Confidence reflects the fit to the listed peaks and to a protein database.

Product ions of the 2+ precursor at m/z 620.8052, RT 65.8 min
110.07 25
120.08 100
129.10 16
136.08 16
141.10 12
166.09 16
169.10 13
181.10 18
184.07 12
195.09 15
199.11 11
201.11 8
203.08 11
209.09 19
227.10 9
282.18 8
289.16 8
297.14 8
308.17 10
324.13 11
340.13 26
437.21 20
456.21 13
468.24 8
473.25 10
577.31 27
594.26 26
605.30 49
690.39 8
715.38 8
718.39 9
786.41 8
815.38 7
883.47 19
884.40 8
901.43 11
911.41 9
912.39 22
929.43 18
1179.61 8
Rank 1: EPMPALEGHIF (prob. 99%)
Elemental formula: C57H85N13O16S; Mass error: +0.0 ppm; Explained intensity: 54%
Interpreted peaks:
120.08  imm F
605.30  PALEGH internal
340.13  b(3)-H2O
110.07  imm H
437.21  LEGH internal
883.47  y(8)
209.09  b(2)-H2O
166.09  y(1)
324.13  EGH internal
199.11  a(2)
308.17  GHI internal
473.25  y(4)
227.10  b(2)
786.41  y(7)
468.24  PALEG internal
282.18  PAL internal
715.38  y(6)

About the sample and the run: This sample is of Homo sapiens origin. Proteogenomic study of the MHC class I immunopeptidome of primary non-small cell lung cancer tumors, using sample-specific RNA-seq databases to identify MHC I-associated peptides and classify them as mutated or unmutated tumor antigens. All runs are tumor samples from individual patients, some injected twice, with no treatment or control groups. Recorded for this sample: material: lung tumor tissue; clinical group: non-small cell lung carcinoma; extract: MHC class I immunoprecipitation (W6/32), eluted peptides. The samples were not digested with a protease. The experiment used orbitrap as its mass spectrometer.